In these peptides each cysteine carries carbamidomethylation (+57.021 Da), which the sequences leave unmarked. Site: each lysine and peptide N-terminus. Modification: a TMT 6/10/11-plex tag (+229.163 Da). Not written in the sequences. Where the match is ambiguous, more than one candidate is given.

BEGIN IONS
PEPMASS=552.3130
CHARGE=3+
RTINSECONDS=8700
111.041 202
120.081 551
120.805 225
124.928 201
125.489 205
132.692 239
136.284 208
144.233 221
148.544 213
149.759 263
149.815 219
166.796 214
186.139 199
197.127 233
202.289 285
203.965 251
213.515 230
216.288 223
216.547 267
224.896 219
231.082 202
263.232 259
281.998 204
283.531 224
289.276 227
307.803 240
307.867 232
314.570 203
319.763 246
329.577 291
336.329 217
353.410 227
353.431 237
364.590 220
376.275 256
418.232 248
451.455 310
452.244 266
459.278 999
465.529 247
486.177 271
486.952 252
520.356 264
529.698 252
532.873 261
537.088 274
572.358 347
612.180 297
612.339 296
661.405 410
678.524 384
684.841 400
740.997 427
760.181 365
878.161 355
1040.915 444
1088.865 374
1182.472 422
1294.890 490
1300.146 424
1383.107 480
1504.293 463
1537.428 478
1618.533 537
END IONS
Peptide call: TQIMGSFGDLK (good)
Calculated monoisotopic mass: 1653.9166 Da; Error: +0.4 ppm; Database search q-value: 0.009; Protein match: IF rod domain-containing protein (MGAL_10B045472, A0A8B6FYZ0); Taxon: Mytilus galloprovincialis; Precursor neutral mass: 1653.917 Da
Fragment annotation: 120.081 (immonium F), 376.275 (y(1)), 459.278 (b(2)), 572.358 (b(3)), 661.405 (y(4))

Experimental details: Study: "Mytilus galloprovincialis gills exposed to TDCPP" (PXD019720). Sample species: Mytilus galloprovincialis. Sample conditions: run type: fraction series; material: gills; mixed conditions: control, solvent control (acetone) and TDCPP 10 µg/L at 7 and 28 days; extract: high pH reversed-phase peptide fraction; fraction: fraction 7. The peptides come from proteins digested with trypsin. The measurements were made on LTQ Orbitrap Elite.